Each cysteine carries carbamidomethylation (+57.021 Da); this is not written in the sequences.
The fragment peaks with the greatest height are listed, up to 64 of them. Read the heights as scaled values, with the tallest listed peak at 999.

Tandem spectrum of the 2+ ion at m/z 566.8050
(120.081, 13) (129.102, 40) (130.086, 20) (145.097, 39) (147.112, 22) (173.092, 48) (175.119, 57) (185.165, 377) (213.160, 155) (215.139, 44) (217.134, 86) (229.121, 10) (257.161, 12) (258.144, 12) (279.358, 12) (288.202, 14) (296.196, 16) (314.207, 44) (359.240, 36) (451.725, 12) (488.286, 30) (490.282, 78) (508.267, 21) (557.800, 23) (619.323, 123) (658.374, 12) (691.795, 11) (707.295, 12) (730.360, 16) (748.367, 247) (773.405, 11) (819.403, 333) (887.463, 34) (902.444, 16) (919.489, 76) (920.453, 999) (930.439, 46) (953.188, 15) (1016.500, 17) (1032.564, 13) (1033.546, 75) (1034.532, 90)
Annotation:
| m/z | ion |
|---|---|
| 145.097 | int. TA-CO |
| 173.092 | int. TA |
| 175.119 | y1 |
| 185.165 | a2 |
| 213.160 | b2 |
| 215.139 | int. LT |
| 288.202 | y2 |
| 296.196 | b3-H2O |
| 314.207 | b3 |
| 359.240 | y3 |
| 451.725 | y8-H2O^2 |
| 490.282 | y4 |
| 508.267 | y9-H2O^2 |
| 557.800 | parent-H2O^2 |
| 619.323 | y5 |
| 730.360 | y6-H2O |
| 748.367 | y6 |
| 819.403 | y7 |
| 902.444 | y8-H2O |
| 920.453 | y8 |
| 1016.500 | y9-NH3 |
Best candidate: VLTAEEMALR, 99%
Mods: none
Formula: C48H85N13O16S
Calculated monoisotopic mass: 1131.5958 Da
Precursor error: -0.3 ppm
Bond coverage: 8 of 9
Precursor neutral mass: 1131.595 Da
Order not shown by the fragments: V1-L2

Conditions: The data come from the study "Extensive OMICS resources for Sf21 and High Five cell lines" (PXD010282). Species listed for the study: Spodoptera frugiperda and Trichoplusia ni. Recorded for this sample: strain: High Five; material: cells; extract: tryptic peptides, high pH reversed-phase prefractionated; method: MaxQuant Andromeda peak list, HCD FTMS. The digestion used trypsin. These are deconvoluted peaks, so an ion of higher charge, the precursor included, can appear at its 1+ m/z.